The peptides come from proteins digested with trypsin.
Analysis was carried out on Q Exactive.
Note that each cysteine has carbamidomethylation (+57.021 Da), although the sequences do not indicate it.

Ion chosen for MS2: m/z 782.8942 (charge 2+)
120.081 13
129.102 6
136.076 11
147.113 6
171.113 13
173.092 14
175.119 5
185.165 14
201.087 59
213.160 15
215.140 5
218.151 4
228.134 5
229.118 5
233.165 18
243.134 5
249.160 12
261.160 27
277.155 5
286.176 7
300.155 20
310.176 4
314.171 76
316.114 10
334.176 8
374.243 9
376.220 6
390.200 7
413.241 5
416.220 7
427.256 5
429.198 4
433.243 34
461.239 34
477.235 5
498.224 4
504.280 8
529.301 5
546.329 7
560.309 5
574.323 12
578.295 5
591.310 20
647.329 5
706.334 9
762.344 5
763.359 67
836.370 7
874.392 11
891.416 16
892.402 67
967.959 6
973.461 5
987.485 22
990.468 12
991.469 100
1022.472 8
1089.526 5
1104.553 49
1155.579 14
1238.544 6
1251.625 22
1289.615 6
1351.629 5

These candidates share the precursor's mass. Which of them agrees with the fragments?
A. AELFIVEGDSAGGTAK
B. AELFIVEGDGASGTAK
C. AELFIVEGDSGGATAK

A (AELFIVEGDSAGGTAK). b and y ions that find a matching peak: 16 for A, 14 for B and 14 for C.

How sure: 99%
Fragment matches:
120.081,imm. F
129.102,y(1)-H2O
147.113,y(1)
173.092,a(2)
185.165,internal IV-CO
201.087,b(2)
213.160,internal IV
215.140,internal EL-CO
218.151,y(2)
229.118,internal VE
233.165,internal LF-CO
243.134,internal EL
261.160,internal LF
286.176,a(3)
314.171,b(3)
374.243,internal LFI
376.220,y(4)
390.200,internal ELF
416.220,y(5)-NH3
433.243,y(5)
461.239,b(4)
504.280,y(6)
546.329,a(5)
574.323,b(5)
591.310,y(7)
706.334,y(8)
763.359,y(9)
874.392,y(10)-H2O
892.402,y(10)
973.461,y(11)-H2O
991.469,y(11)
1104.553,y(12)
1251.625,y(13)